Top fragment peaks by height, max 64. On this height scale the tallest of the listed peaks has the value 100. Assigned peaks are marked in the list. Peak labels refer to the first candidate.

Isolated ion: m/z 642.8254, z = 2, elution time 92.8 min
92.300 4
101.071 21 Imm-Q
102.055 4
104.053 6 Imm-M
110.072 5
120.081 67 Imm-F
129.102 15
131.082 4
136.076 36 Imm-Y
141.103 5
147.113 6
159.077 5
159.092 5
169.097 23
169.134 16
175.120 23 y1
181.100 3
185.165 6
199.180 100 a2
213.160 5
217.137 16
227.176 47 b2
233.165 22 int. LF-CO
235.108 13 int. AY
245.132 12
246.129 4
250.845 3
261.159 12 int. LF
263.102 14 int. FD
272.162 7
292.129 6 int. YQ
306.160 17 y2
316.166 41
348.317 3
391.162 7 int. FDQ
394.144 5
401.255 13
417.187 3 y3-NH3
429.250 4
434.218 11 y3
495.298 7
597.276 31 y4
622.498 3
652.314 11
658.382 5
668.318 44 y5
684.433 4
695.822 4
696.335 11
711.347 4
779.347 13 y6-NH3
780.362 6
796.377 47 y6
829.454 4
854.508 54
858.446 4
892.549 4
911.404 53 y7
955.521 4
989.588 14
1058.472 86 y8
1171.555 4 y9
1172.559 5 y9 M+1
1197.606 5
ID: LLFDQAYQMR [firm, 99%]
Molecular formula: C58H89N15O16S; Theoretical neutral mass: 1283.6332 Da; Share of listed intensity explained: 66%; Cleavages seen: 9 of 9; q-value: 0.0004; Species: Mus musculus

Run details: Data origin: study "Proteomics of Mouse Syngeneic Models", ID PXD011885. Material from Mus musculus was analysed. Sample details: strain: CT26; tumor type: colorectal cancer; extract: membrane-enriched fraction. Enzyme: trypsin. Instrument used: Q Exactive. Fragmentation used: HCD.